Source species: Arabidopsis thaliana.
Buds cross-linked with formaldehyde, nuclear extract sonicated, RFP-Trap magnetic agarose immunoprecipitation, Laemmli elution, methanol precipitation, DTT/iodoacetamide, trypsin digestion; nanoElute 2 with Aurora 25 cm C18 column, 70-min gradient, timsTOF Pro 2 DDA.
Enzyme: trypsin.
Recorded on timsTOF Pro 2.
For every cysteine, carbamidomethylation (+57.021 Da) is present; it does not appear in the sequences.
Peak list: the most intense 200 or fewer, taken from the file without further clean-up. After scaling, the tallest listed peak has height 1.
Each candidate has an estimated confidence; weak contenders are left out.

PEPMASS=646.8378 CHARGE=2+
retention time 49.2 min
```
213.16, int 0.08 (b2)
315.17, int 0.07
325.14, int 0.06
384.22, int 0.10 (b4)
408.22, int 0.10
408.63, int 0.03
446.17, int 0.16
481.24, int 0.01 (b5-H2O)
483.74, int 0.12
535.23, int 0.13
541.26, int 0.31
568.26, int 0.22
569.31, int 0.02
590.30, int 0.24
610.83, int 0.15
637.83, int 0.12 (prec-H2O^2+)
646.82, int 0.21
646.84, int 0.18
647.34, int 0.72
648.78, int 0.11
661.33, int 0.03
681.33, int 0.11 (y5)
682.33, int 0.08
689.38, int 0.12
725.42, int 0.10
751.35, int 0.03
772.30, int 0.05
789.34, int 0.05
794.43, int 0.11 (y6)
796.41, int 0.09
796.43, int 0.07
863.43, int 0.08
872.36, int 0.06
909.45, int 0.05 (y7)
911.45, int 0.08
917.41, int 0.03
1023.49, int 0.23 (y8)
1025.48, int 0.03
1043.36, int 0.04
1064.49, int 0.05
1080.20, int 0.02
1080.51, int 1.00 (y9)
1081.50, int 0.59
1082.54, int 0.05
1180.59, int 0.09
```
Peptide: VIGNDLN(deam)MIFR [highly likely, 90%]
PTMs: deamidation on N7 | Monoisotopic mass: 1291.6595 Da | Share of listed intensity explained: 28% | Cleavages seen: 5 of 10 | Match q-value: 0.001 | Precursor neutral mass: 1291.661 Da | Residues the ladder does not order: V1-I2, N7-R11